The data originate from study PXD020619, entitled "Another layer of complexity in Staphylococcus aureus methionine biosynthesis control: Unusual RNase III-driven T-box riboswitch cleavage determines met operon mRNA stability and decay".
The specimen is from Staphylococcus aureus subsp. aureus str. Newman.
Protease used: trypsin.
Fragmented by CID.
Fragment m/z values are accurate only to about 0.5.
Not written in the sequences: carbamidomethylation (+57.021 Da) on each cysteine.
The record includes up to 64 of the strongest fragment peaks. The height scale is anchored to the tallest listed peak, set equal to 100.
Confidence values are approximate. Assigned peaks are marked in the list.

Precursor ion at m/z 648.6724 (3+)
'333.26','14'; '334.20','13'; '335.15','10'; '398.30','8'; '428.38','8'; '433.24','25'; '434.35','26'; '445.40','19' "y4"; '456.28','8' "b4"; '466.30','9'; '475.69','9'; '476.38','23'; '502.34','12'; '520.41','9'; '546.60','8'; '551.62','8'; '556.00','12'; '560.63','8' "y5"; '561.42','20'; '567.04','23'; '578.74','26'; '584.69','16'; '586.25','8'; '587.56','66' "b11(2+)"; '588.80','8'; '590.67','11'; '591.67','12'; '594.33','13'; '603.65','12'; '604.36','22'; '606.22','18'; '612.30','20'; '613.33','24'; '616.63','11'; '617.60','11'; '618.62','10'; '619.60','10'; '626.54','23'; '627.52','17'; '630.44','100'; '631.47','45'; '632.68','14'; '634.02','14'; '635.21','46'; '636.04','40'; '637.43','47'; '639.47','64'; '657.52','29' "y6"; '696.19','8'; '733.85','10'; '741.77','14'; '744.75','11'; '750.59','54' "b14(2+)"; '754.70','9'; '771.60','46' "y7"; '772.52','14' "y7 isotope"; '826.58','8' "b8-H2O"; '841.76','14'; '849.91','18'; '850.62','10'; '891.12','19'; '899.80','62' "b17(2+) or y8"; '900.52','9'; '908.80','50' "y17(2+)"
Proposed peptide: KGNRPGFSNSKNPDQAVK (confidence 99%)
PTMs: none; Elemental formula: C82H134N28O27; Mass error: -1.0 ppm; Explained intensity: 27%; Bond coverage: 6 of 17; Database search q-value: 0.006; Source protein: D-aminoacyl-tRNA deacylase (dtd, A6QHH5); Protein's organism: Staphylococcus aureus; Observed mass: 1942.995 Da; Order not shown by the fragments: G2-R4, P5-K11, Q15-K18